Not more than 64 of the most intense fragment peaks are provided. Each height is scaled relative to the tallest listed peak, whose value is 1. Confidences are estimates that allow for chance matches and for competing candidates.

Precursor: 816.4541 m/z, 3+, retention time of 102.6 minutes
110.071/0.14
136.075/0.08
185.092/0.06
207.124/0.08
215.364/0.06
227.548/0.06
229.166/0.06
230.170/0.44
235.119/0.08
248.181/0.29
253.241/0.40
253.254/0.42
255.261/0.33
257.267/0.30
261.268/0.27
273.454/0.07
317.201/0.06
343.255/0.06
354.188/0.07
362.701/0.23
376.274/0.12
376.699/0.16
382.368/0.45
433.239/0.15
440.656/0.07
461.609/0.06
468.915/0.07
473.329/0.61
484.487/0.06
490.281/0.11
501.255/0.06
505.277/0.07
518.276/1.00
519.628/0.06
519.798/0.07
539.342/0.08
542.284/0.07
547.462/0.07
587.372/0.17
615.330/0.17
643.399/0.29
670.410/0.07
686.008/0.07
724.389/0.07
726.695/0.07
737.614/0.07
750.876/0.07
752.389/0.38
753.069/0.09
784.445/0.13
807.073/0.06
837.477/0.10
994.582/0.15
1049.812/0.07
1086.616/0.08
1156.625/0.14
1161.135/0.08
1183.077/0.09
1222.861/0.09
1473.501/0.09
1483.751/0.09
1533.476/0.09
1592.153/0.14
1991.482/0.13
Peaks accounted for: 376.274 [y1 +K[+229.1629]] | 473.329 [y2 +P] | 587.372 [y3 +N] | 317.201 [b1 +[+229.1629]-S] | 518.276 [b3 +SN] | 615.330 [b4 +P] | 752.389 [b5 +H] | 376.699 [b5^2] | 433.239 [b6^2 +I] | 670.410 [y4-CH4SO] | 994.582 [y7-CH4SO] | 501.255 [b3-NH3] | 490.281 [a3] | 724.389 [a5] | 110.071 [imm H] | 230.170 [tag ion]
Possible sequences:
1. [+229.1629]-SSNPHILNISPPLNM[+15.9949]NPK[+229.1629] (0.90)
Theoretical neutral mass: 2446.3408 Da
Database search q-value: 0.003
Protein's organism: Mytilus galloprovincialis

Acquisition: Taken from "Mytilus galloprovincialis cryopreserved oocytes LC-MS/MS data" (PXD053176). The material is from Mytilus galloprovincialis. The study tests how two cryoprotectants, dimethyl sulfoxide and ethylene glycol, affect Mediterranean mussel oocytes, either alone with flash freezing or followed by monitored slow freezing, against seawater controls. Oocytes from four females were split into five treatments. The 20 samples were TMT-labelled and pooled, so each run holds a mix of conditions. The sample: material: oocytes; multiplexed conditions: seawater control, DMSO 1.5 M, ethylene glycol 1.5 M, each cryoprotectant with flash freezing or monitored slow freezing; fraction: 8. The protease here was trypsin. Tandem mass spectra were obtained on LTQ Orbitrap Elite.